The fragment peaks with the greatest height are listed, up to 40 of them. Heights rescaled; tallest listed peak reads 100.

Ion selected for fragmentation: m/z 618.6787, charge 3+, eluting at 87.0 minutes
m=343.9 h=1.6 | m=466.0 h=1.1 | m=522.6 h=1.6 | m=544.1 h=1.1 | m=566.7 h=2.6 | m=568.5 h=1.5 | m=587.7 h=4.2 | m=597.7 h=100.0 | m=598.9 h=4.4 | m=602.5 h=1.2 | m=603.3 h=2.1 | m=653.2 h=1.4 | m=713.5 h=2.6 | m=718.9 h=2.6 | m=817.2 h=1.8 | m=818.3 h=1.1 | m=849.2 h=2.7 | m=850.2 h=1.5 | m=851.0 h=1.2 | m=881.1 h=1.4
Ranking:
#1 (+229.16)-VK(+229.16)PFIC(+57.02)TMPM(+15.99)R | 50%
#2 (+229.16)-VK(+229.16)PFIC(+57.02)TM(+15.99)PMR | 40%
These differ only in where the modification sits.
Organism: Homo sapiens
Assigned peaks, assuming the first:
- 718.9: b8++

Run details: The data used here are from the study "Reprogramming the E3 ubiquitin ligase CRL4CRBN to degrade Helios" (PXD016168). Sample from Homo sapiens. Sample details: run type: fraction series; strain: Jurkat; material: cells; health: T-cell acute lymphoblastic leukemia cell line; time: 4 hours; tmt channels: vehicle (DMSO) x3, ALV1 1 µM, ALV2 1 µM; fraction: 10. Digestion enzyme: trypsin. Instrument and fragmentation method: Orbitrap Fusion Lumos, CID. Expect fragment mass errors of up to 0.5 m/z.